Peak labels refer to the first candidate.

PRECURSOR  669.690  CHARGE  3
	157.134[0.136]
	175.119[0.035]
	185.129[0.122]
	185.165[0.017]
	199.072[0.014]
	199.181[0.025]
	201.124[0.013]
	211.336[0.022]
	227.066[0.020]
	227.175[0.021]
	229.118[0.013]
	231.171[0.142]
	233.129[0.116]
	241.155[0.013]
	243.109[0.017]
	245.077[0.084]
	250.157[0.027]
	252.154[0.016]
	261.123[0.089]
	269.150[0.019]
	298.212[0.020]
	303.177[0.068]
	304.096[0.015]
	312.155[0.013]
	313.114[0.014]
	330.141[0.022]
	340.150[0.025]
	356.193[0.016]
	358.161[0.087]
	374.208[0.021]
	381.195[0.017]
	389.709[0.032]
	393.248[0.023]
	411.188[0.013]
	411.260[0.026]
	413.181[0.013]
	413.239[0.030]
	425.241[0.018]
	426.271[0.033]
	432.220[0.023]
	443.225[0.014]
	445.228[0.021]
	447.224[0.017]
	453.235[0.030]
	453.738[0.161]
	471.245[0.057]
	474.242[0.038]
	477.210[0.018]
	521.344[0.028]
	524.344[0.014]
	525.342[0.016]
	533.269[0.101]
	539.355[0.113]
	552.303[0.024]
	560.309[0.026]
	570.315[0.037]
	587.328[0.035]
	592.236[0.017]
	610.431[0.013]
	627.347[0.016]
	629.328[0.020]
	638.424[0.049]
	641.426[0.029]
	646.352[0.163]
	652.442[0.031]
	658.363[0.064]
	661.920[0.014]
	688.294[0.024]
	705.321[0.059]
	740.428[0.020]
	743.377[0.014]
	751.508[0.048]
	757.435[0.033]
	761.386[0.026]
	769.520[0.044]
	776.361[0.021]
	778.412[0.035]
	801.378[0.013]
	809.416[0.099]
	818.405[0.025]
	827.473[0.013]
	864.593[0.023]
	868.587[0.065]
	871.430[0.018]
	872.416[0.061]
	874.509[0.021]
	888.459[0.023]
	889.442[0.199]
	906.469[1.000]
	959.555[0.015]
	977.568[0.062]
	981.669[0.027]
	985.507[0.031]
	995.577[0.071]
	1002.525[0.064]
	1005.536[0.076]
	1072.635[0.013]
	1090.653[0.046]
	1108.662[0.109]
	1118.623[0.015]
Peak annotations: 175.119 is y(1), 303.177 is y(2), 432.220 is y(3), 533.269 is y(4), 646.352 is y(5), 809.416 is y(6), 906.469 is y(7), 453.738 is y(7)++, 1005.536 is y(8), 1118.623 is y(9), 185.129 is b(2), 298.212 is b(3), 413.239 is b(4), 560.309 is b(5), 761.386 is b(7), 889.442 is b(8), 1002.525 is b(9), 888.459 is y(7)-H2O, 445.228 is y(7)-NH3++, 629.328 is b(6)-H2O, 743.377 is b(7)-H2O, 871.430 is b(8)-H2O, 872.416 is b(8)-NH3, 985.507 is b(9)-NH3, 157.134 is a(2), 199.181 is int LL-CO, 201.124 is int LD-CO, 227.175 is int LL, 229.118 is int LD, 233.129 is int PY-CO, 243.109 is int NQ, 261.123 is int PY, 330.141 is int SNQ, 356.193 is int NQL, 374.208 is int PYL, 443.225 is int SNQL, 477.210 is int FSNQ
Rank 1: ALLDFSNQLVPYLTEQR, probability 99%
Modifications: none
Formula: C91H143N23O28
Matched intensity: 58%
Bond coverage: 14 of 16
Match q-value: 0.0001
Protein: Uncharacterized protein (sll7090, Q6ZEA8)
Position in protein: 724-740
Neutral mass: 2006.048 Da
Another precursor seems to contribute: EDLIVKPLSILV (2+, m/z 669.92): 231.171 is y(2), 245.077 is b(2), 358.161 is b(3), 471.245 is b(4), 570.315 is b(5), 641.426 is y(6), 769.520 is y(7), 868.587 is y(8), 981.669 is y(9), 995.577 is b(9), 1108.662 is b(10)

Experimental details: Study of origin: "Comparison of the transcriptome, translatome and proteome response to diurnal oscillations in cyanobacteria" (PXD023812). Biological source: Synechocystis sp. PCC 6803 substr. GT-I. The sample: strain: PCC 6803 substrain GT-I; material: cells; medium: BG-11; setting: turbidostat photobioreactor, artificial day-night light regime, 7% CO2. Cleavage enzyme: trypsin. How were the spectra acquired? On Q Exactive HF, using HCD.